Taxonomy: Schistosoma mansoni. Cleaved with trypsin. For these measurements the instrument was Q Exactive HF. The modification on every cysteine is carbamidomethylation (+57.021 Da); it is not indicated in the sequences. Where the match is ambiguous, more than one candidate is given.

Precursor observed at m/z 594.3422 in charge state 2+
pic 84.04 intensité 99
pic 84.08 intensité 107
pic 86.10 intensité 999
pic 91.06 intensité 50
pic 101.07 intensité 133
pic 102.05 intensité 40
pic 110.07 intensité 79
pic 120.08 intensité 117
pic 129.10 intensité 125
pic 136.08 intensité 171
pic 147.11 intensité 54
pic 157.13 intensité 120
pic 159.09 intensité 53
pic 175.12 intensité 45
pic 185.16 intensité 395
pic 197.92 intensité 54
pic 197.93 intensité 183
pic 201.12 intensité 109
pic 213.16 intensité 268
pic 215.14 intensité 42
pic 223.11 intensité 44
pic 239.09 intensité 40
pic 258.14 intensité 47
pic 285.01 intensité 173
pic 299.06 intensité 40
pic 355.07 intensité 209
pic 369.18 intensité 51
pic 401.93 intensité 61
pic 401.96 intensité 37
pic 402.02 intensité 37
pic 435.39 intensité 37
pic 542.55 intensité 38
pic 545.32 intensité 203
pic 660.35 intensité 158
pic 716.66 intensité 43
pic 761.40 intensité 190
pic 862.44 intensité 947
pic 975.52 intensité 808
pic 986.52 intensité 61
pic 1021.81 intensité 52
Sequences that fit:
  VLITTDLWAR, 99%
Molecular formula: C55H90N14O15
Error: -1.0 ppm
Intensity explained: 63%
Backbone bonds with an ion: 6 of 9
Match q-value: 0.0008
Taxon: Schistosoma mansoni
Observed mass: 1186.670 Da
Residues the ladder does not order: V1-L2, L7-A9
Peaks accounted for: y1 175.12, y4 545.32, y5 660.35, y6 761.40, y7 862.44, y8 975.52, b2 213.16, a2 185.16, IT internal 215.14, L/I immonium 86.10, W immonium 159.09